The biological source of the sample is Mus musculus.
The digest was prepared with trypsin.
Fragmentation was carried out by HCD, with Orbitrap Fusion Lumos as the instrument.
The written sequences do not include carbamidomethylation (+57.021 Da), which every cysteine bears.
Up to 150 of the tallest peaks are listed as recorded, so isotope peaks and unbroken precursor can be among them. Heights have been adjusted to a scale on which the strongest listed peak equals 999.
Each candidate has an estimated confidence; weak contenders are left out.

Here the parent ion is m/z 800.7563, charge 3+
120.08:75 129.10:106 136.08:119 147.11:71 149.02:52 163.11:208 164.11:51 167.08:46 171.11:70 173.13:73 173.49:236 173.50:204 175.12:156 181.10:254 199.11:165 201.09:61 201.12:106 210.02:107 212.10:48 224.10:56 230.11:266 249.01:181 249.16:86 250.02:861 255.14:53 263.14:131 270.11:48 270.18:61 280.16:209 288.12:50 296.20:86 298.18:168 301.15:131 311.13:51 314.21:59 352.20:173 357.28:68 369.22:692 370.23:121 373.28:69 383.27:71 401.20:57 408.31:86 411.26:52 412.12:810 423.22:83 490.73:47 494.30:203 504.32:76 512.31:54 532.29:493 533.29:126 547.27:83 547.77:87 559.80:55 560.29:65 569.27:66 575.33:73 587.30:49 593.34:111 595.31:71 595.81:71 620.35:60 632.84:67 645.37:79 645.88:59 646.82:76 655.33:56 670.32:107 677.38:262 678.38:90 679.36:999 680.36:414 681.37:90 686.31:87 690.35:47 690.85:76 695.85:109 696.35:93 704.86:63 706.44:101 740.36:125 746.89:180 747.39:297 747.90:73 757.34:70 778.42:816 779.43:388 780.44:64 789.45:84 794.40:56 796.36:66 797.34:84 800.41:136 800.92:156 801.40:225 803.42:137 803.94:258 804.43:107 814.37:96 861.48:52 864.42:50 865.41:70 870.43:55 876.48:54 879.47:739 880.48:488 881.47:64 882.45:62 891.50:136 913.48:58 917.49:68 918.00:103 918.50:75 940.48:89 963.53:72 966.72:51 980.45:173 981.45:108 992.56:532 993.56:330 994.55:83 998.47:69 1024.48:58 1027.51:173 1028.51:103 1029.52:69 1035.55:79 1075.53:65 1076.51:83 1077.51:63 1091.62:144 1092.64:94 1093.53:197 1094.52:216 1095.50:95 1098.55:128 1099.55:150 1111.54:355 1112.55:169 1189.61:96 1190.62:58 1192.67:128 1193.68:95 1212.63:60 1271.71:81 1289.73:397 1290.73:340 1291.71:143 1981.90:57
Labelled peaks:
175.12	y1
369.22	y3
532.29	y4
679.36	y5
778.42	y6
879.47	y7
992.56	y8
1091.62	y9
1192.67	y10
1289.73	y11
645.37	y11 2+
230.11	b2
301.15	b3
569.27	b6
670.32	b7
757.34	b8
814.37	b9
998.47	b11
1111.54	b12
255.14	y2-NH3
352.20	y3-NH3
1271.71	y11-H2O
212.10	b2-H2O
796.36	b9-H2O
797.34	b9-NH3
980.45	b11-H2O
1093.53	b12-H2O
1094.52	b12-NH3
171.11	internal-PT-CO
173.13	internal-SL-CO
181.10	internal-PT-H2O
199.11	internal-PT
201.12	internal-SL
280.16	internal-PSL-H2O
296.20	internal-TVL-H2O
298.18	internal-PSL
314.21	internal-TVL
411.26	internal-LPTV
120.08	imm F
136.08	imm Y
370.23	y3 isotope
533.29	y4 isotope
680.36	y5 isotope
779.43	y6 isotope
880.48	y7 isotope
881.47	y7 2nd isotope
981.45	b11-H2O isotope
993.56	y8 isotope
994.55	y8 2nd isotope
1112.55	b12 isotope
1193.68	y10 isotope
1290.73	y11 isotope
Candidate sequences:
* TQAGPNTSGPSLPTVLTVFYPPR (prob. 0.99)
PTMs: none; Formula: C109H170N28O33; Calculated monoisotopic mass: 2399.2485 Da; Mass error: -0.6 ppm; Backbone bonds with an ion: 17 of 22; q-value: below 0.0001; Source protein: Sialoadhesin (Siglec1, Q62230); Protein positions: 578-600; Order not shown by the fragments: T1-Q2, G4-N6, P10-S11